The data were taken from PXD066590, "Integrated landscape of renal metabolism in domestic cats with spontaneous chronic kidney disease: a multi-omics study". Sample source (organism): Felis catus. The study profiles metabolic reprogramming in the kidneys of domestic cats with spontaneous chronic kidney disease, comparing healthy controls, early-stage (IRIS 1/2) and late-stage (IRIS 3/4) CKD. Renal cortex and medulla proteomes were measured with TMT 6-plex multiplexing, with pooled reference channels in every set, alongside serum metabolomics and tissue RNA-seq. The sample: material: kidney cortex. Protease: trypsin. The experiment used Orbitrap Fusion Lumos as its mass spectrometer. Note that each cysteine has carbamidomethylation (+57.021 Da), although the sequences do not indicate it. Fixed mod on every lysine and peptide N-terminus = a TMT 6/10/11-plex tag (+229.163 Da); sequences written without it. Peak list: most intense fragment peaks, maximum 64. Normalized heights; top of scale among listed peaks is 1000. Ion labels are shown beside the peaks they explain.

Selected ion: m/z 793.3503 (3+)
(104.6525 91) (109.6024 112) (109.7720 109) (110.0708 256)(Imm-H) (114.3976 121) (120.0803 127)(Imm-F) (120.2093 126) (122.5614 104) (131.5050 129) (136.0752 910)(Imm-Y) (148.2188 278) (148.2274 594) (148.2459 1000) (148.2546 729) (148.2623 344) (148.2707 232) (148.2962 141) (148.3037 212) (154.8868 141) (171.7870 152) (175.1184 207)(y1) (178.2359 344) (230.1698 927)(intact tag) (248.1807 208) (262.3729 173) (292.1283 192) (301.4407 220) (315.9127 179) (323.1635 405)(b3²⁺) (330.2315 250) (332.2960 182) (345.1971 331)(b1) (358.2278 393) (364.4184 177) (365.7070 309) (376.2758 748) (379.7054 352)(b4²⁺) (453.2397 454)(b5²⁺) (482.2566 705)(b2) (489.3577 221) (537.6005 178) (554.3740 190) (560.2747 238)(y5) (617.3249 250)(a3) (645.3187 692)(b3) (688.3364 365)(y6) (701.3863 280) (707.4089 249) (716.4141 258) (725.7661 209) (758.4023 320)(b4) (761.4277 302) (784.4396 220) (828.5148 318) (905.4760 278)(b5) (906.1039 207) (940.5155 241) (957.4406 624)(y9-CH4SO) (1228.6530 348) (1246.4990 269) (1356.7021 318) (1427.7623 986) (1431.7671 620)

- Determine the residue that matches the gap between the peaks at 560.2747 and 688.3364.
  The gap equals 128.0617 and corresponds to glutamine (Q), which has a residue mass of 128.0586.

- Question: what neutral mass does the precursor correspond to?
  Using (m/z − 1.00728) × 3, the mass is 2377.029 Da.

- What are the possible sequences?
  DHYIFYCEGEM[Oxidation]QGEQAR [99%]

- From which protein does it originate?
  Lipocalin/cytosolic fatty-acid binding domain-containing protein (LOC100533977, A0ABI7Y2H1), residues 113 to 129 (not unique: other genes encoding it, 1).

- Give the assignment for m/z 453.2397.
  Ion: b5²⁺. m/z: 453.2397. Corresponds to the first 5 residues (DHYIF), charge 2+.

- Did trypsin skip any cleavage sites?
  Zero.